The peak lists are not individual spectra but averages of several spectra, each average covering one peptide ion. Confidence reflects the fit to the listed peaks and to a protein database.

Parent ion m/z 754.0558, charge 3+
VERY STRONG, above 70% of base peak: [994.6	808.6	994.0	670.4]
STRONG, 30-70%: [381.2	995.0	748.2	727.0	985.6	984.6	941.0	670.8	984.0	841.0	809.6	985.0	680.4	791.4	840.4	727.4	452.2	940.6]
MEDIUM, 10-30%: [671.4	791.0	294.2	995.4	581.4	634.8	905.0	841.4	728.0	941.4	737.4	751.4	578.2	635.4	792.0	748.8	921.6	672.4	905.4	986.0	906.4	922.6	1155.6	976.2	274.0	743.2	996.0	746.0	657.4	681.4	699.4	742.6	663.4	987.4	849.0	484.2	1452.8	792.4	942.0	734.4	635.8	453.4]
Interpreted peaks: 274.0 is b2; 294.2 is y2; 381.2 is y3; 452.2 is y4; 484.2 is b4; 578.2 is b11^2+; 581.4 is y5; 634.8 is b12^2+; 663.4 is y6-NH3; 670.4 is b13^2+; 680.4 is y6; 681.4 is y6 13C; 727.0 is b14^2+; 734.4 is y7-NH3; 737.4 is y15^2+; 748.2 is prec-H2O^3+; 751.4 is y7; 791.0 is b16^2+; 808.6 is y8; 809.6 is y8 13C; 840.4 is b17^2+; 905.0 is b18^2+; 921.6 is y9; 940.6 is b19^2+; 984.0 is b20^2+; 994.0 is y20^2+; 1155.6 is b11; 1452.8 is b14
Peptide matches:
* C[+57.0215]LPLSTDPAEAIAIGAVEASFK 99%
Modifications: carbamidomethylation on C1 | Molecular formula: C100H162N24O33S | Stretches of unproven order: C1-L2, P3-L4, S5-D7, P8-A11, F21-K22

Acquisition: The origin of the sample is Danio rerio. Fragmentation type: CID. Expect fragment mass errors of up to 0.5 m/z.